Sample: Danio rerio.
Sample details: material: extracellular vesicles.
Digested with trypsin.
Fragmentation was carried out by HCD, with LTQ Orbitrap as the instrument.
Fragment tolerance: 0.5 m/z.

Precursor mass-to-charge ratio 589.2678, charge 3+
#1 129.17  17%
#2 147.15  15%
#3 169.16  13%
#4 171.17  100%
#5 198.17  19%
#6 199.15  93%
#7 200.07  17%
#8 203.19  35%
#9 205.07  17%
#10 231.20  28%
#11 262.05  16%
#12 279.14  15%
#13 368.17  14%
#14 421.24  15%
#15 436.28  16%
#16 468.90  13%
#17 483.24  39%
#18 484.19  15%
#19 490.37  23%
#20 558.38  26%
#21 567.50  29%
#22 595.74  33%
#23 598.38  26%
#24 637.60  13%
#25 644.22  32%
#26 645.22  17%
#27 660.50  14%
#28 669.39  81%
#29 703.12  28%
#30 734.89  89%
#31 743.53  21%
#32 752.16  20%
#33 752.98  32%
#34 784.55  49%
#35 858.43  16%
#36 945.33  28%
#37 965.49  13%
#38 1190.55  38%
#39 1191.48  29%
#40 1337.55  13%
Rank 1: VVVMM[+15.9949]GSTSDVAHC[+57.0215]EK
Estimated confidence: probable
Next best: nothing close
Modifications: oxidation on M5 and carbamidomethylation on C14
Molecular formula: C71H120N20O26S3
Backbone bonds with an ion: 11 of 15
Taxon: Danio rerio
Measured neutral mass: 1764.782 Da
Residues the ladder does not order: S7-T8, A12-H13, C14-E15
Explained peaks: 147.15 = y1 | 436.28 = y3 | 644.22 = y5 | 743.53 = y6 | 858.43 = y7 | 945.33 = y8 | 567.50 = y10 2+ | 1190.55 = y11 | 595.74 = y11 2+ | 1337.55 = y12 | 669.39 = y12 2+ | 734.89 = y13 2+ | 490.37 = y13 3+ | 784.55 = y14 2+ | 199.15 = b2 | 129.17 = y1-H2O | 660.50 = y12-H2O 2+ | 171.17 = a2 | 558.38 = y10-H2O 2+ or b5-H2O | 645.22 = y5 isotope | 1191.48 = y11 isotope